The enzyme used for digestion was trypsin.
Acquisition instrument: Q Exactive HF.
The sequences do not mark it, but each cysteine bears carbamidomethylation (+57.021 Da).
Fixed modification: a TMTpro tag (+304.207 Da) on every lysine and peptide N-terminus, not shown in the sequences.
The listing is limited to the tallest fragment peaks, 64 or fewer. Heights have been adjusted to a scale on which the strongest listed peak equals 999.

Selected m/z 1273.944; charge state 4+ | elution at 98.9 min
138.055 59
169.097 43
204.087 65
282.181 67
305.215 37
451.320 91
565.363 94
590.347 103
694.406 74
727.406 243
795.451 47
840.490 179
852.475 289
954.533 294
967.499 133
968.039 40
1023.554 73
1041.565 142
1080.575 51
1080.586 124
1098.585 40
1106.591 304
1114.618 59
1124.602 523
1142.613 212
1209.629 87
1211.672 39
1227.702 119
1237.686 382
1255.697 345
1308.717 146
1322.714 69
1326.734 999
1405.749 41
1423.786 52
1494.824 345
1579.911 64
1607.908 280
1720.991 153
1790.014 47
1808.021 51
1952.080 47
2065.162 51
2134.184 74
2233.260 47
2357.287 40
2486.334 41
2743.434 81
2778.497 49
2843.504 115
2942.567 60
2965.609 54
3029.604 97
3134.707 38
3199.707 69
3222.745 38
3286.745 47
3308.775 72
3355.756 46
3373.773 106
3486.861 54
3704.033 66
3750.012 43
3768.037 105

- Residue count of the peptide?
  It contains 39 residues.

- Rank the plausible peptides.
  * AVDHINSTIAPALISSGLSVVEQEKLDNLM(ox)LELDGTENK | confident

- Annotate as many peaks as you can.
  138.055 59 ?
169.097 43 int AP
204.087 65 ?
282.181 67 int IAP
305.215 37 intact tag
451.320 91 y1
565.363 94 y2
590.347 103 b3
694.406 74 y3
727.406 243 b4
795.451 47 y4
840.490 179 b5
852.475 289 y5
954.533 294 b6
967.499 133 y6
968.039 40 ?
1023.554 73 b7-H2O
1041.565 142 b7
1080.575 51 ?
1080.586 124 y7
1098.585 40 ?
1106.591 304 ?
1114.618 59 a8
1124.602 523 b8-H2O
1142.613 212 b8
1209.629 87 y8
1211.672 39 ?
1227.702 119 a9
1237.686 382 b9-H2O
1255.697 345 b9
1308.717 146 b10-H2O
1322.714 69 y9
1326.734 999 b10
1405.749 41 y10-CH4SO
1423.786 52 b11
1494.824 345 b12
1579.911 64 a13
1607.908 280 b13
1720.991 153 b14
1790.014 47 b15-H2O
1808.021 51 b15
1952.080 47 b17
2065.162 51 b18
2134.184 74 b19-H2O
2233.260 47 b20-H2O
2357.287 40 y15
2486.334 41 y16
2743.434 81 y18
2778.497 49 y19-CH4SO
2843.504 115 ?
2942.567 60 ?
2965.609 54 ?
3029.604 97 ?
3134.707 38 y23-CH4SO
3199.707 69 ?
3222.745 38 ?
3286.745 47 ?
3308.775 72 y25-CH4SO
3355.756 46 y25-NH3
3373.773 106 ?
3486.861 54 ?
3704.033 66 ?
3750.012 43 y29-NH3
3768.037 105 ?

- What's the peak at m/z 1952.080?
  The peak at m/z 1952.080 is the ion b17, which here means the first 17 residues (AVDHINSTIAPALISSG), charge 1+.